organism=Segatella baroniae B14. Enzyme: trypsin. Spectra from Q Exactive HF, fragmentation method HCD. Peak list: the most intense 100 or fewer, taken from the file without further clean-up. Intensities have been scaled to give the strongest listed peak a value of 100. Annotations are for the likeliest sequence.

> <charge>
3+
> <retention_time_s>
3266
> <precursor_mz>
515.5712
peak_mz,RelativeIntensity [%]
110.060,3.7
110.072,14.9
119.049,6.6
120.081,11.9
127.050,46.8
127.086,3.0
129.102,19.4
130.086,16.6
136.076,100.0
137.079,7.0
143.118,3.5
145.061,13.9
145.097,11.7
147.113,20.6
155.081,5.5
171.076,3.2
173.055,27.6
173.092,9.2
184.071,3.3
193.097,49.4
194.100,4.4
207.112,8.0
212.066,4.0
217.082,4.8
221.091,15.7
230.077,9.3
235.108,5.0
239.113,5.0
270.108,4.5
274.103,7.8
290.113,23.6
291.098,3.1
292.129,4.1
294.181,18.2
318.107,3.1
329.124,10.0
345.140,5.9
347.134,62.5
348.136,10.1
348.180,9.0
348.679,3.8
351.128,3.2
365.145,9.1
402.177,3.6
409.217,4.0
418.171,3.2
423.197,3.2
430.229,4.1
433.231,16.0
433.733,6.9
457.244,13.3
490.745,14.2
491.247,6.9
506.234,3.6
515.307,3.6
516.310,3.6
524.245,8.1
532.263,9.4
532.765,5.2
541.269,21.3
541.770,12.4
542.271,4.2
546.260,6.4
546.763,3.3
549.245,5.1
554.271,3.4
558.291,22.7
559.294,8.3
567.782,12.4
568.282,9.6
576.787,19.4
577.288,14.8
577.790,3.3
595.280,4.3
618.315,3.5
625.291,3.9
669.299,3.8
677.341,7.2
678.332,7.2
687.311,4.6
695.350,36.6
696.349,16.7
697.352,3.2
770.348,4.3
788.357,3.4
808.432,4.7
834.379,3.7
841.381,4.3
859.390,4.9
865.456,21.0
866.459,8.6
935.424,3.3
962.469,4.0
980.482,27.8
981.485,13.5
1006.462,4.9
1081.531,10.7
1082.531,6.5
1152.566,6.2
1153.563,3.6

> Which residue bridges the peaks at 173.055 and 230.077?
It works out to 57.022, which fits glycine (G) (residue mass 57.021).

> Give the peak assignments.
m/z 147.113: y1+ +K
m/z 294.181: y2+ +F
m/z 457.244: y3+ +Y
m/z 558.291: y4+ +T
m/z 695.350: y5+ +H
m/z 348.180: y5++
m/z 808.432: y6+ +I
m/z 865.456: y7+ +G
m/z 433.231: y7++
m/z 980.482: y8+ +D
m/z 490.745: y8++
m/z 1081.531: y9+ +T
m/z 541.269: y9++
m/z 1152.566: y10+ +A
m/z 576.787: y10++
m/z 173.055: b2+ +GD
m/z 230.077: b3+ +G
m/z 129.102: y1-H2O+
m/z 130.086: y1-NH3+
m/z 677.341: y5-H2O+
m/z 962.469: y8-H2O+
m/z 532.263: y9-H2O++
m/z 567.782: y10-H2O++
m/z 212.066: b3-H2O+
m/z 145.061: a2+
m/z 145.097: int. AT-CO
m/z 155.081: int. AT-H2O
m/z 173.092: int. AT
m/z 193.097: int. GY-CO
m/z 207.112: int. YA-CO
m/z 217.082: int. TD
m/z 221.091: int. GY
m/z 235.108: int. YA
m/z 239.113: int. HT
m/z 274.103: int. TDG
m/z 292.129: int. GYA
m/z 345.140: int. ATDG
m/z 402.177: int. HTY
m/z 409.217: int. GIHT
m/z 423.197: int. DGIH
m/z 549.245: int. HTYF
m/z 110.072: immonium H
m/z 120.081: immonium F
m/z 136.076: immonium Y
m/z 137.079: immonium Y isotope
m/z 194.100: int. GY-CO isotope
m/z 348.679: y5++ isotope
m/z 433.733: y7++ isotope
m/z 491.247: y8++ isotope
m/z 532.765: y9-H2O++ isotope
m/z 541.770: y9++ isotope
m/z 542.271: y9++ 2nd isotope
m/z 559.294: y4+ isotope
m/z 568.282: y10-H2O++ isotope
m/z 577.288: y10++ isotope
m/z 577.790: y10++ 2nd isotope
m/z 696.349: y5+ isotope
m/z 697.352: y5+ 2nd isotope
m/z 866.459: y7+ isotope
m/z 981.485: y8+ isotope
m/z 1082.531: y9+ isotope
m/z 1153.563: y10+ isotope

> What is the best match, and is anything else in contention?
GDGYATDGIHTYFK
Chance of being right: 0.99

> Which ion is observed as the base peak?
The ion at m/z 136.076 is immonium Y, corresponding to the immonium ion of tyrosine.

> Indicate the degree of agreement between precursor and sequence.
The calculated m/z equals 515.5721; accordingly, the error equals -1.6 ppm.

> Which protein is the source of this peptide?
Hydrolase of alpha-beta family (PBR_0987, D8DXD9), residues 315 to 328.

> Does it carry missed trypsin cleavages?
None present.